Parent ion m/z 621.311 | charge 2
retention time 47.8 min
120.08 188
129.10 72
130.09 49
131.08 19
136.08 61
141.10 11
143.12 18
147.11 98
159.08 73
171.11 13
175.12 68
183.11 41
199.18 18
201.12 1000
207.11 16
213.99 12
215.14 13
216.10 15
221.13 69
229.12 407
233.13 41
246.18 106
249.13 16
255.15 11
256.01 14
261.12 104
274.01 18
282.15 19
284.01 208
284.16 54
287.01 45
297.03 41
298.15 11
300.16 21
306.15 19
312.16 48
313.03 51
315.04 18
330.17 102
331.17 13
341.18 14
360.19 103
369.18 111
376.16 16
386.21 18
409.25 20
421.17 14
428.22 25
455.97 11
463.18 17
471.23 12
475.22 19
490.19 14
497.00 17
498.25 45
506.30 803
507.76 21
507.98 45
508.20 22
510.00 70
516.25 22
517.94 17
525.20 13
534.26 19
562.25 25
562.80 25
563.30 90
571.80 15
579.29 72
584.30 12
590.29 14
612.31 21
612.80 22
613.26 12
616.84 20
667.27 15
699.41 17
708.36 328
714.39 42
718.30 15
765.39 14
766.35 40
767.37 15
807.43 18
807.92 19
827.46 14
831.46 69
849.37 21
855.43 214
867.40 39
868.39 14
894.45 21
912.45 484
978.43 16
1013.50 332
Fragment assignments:
147.11: y1
246.18: y2
409.25: y3
506.30: y4
708.36: y6
855.43: y7
428.22: y7^2+
912.45: y8
1013.50: y9
229.12: b2
330.17: b3
534.26: b5
129.10: y1-H2O
130.09: y1-NH3
498.25: y9-H2O^2+
312.16: b3-H2O
369.18: b4-H2O
516.25: b5-H2O
718.30: b7-H2O
978.43: b9-H2O
201.12: a2
612.31: parent-H2O^2+
131.08: int TG-CO
159.08: int TG
215.14: int LT
233.13: int PY-CO
261.12: int PY
306.15: int TGF
360.19: int PYV
463.18: int SDPY
475.22: int DPYV
120.08: imm F
136.08: imm Y
612.80: parent-H2O^2+ iso1
Putative IDs: {"DLTGFSDPYVK": "99%"}
Chemical formula: C57H84N12O19 | Calculated mass: 1240.5976 Da | Bonds covered: 8 of 10 | Protein match: Synaptotagmin-3 (SYT3, Q9BQG1) | Protein positions: 462-472 | Organism: Homo sapiens | Neutral mass: 1240.607 Da | Order taken from the database: D1-L2, S6-D7

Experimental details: The analysed material came from Homo sapiens. Fragmentation: HCD.